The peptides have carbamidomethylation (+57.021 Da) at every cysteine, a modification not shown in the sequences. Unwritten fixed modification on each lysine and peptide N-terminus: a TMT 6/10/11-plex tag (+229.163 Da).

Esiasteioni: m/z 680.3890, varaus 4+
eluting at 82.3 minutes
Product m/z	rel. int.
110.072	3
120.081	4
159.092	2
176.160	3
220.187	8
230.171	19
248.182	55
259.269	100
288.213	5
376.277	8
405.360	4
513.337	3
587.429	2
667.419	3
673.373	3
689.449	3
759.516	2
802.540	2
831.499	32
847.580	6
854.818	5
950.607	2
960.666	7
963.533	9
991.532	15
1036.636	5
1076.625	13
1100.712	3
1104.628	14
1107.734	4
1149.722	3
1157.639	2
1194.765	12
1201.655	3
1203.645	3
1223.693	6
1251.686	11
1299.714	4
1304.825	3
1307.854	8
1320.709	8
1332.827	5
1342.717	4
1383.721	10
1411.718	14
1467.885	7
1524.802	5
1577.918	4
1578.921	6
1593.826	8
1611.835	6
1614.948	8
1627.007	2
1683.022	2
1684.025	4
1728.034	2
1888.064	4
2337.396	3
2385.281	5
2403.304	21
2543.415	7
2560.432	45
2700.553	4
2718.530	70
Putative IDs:
1. KEDCLFCLSFLNKK	fairly confident
Formula: C112[13C]16H208N24[15N]4O31S2 | Precursor mass error: -5.5 ppm | Intensity explained: 32% | Species: Bacillus subtilis | Measured neutral mass: 2717.527 Da | Order taken from the database: E2-D3, N12-K13
Fragment matches:
mz,ion
120.081,imm. F
230.171,whole tag
376.277,y1
587.429,b1
831.499,b3
847.580,y3
960.666,y4
963.533,a4
991.532,b4
1107.734,y5
1194.765,y6
1223.693,a6
1251.686,b6
1307.854,y7
1383.721,a7
1411.718,b7
1467.885,y8
1524.802,b8
1593.826,b9-H2O
1611.835,b9
1614.948,y9
1728.034,y10
1888.064,y11

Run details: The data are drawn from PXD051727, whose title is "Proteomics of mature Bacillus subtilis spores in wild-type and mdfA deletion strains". Sample source (organism): Bacillus subtilis PY79. Sample details: strain: PY79; material: mature spores; extract: high pH reversed-phase peptide fraction; fraction: 8. Digestion: trypsin. The data come from Orbitrap Fusion.